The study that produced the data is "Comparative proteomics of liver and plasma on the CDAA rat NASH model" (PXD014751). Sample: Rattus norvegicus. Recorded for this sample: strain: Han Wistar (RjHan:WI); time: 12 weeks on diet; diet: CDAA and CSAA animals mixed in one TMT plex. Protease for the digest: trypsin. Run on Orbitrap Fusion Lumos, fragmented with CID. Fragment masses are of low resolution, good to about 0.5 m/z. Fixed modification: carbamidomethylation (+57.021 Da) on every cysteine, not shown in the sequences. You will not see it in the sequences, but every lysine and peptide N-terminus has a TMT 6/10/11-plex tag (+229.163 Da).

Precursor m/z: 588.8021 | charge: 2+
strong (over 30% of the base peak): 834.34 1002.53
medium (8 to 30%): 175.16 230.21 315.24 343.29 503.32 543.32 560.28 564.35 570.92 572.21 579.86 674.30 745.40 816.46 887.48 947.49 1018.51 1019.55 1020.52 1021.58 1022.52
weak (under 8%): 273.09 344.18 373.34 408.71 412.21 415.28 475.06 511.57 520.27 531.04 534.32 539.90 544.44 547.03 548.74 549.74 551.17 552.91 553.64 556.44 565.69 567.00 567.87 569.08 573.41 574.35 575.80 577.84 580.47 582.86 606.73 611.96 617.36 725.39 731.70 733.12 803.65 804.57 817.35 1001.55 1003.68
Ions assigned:
b9: 1002.53
y9: 834.34
p-H2O 2+: 579.86
b7: 816.46
b6: 745.40
y8: 674.30
b8: 887.48
y1: 175.16
b1: 343.29
y6-NH3 or b3-NH3: 543.32
b2 or y5: 503.32
b3 or y6: 560.28
a1: 315.24
y2-NH3: 273.09
b9 isotope: 1003.68
y4-NH3: 415.28
Putative peptide: LCGGGAAADR, 0.99
Modified residues: only the fixed ones; Formula: C44[13C]4H82N15[15N]O16S; Calculated monoisotopic mass: 1175.5920 Da; Error: -2.0 ppm; Explained intensity: 53%; Cleavages seen: 6 of 9; Taxon: Rattus norvegicus; Termini: one end was not made by the enzyme